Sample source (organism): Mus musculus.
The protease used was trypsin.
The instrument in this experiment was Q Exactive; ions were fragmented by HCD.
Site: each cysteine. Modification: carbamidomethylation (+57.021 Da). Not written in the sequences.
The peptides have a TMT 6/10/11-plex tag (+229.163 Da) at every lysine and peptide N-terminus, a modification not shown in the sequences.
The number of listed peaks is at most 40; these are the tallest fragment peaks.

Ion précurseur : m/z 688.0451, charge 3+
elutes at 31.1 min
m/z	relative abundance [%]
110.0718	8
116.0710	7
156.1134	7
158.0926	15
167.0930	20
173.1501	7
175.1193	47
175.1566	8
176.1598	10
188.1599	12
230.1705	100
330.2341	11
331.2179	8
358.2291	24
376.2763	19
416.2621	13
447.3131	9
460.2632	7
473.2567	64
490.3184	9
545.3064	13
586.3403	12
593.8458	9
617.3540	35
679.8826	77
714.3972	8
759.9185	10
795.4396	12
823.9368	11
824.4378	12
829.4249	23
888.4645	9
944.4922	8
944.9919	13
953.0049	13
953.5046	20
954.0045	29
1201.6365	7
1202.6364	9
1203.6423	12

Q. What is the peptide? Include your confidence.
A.
1. QDLQDKTTEEQLR (99%)

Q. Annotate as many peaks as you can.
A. 230.17 whole tag | 473.26 b2 | 175.12 y1 | 617.35 y8 2+ | 358.23 b1 | 829.42 b5 | 158.09 y1-NH3 | 545.31 y4 | 416.26 y3 | 586.34 b3 | 824.44 b10 2+ iso1 | 795.44 y11 2+ | 330.23 a1 | 823.94 b10 2+ | 593.85 b6 2+ | 714.40 b4

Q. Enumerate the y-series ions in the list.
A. y1, y3, y4, y8 and y11.

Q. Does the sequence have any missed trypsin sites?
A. 1 skipped, after K6.

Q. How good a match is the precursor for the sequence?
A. Against the calculated m/z of 688.0442, the error is +1.3 ppm.

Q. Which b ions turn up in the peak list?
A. b1, b2, b3, b4, b5, b6 and b10.